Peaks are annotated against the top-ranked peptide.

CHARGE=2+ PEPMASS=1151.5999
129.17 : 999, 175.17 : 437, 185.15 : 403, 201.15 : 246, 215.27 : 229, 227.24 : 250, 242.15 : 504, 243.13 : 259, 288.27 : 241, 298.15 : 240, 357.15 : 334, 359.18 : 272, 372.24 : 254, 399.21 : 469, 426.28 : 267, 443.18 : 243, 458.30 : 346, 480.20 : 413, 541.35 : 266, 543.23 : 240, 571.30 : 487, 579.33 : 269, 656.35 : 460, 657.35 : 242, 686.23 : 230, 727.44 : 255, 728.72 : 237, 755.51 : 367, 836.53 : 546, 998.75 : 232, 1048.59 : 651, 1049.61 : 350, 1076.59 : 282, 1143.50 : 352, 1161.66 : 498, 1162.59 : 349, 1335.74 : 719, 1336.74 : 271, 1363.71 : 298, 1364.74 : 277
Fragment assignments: 175.17 [y(1)], 185.15 [b(2)], 298.15 [b(3)], 426.28 [b(4)], 480.20 [y(4)], 541.35 [b(5)], 571.30 [b(11)++], 579.33 [y(5)], 656.35 [b(6)], 657.35 [b(6) iso1], 727.44 [a(7)], 755.51 [b(7)], 836.53 [y(7)], 1048.59 [y(9)], 1049.61 [y(9) iso1], 1161.66 [y(10)], 1162.59 [y(10) iso1], 1363.71 [y(12)], 1364.74 [y(12) iso1]
Proposed peptides: {"LALKDDVLASDLPDQEVFASR": 0.99}
Mods: none; Chemical formula: C101H164N26O35; Calculated mass: 2301.1852 Da; Error: +0.0 ppm; Explained intensity: 50%; Bonds covered: 13 of 20; From protein: NAD-specific glutamate dehydrogenase (gdh, A0R1C2)

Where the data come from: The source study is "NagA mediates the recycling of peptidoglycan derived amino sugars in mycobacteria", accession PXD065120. Sample origin: Mycolicibacterium smegmatis. Conditions of this sample: material: whole cells; medium: Middlebrook 7H9; time: mid-exponential phase (OD600 0.8); genotype: wild type. The protein sample was treated with trypsin for digestion. The mass spectrometer was Orbitrap Fusion. Low-resolution MS/MS; allow 0.5 m/z on fragment masses.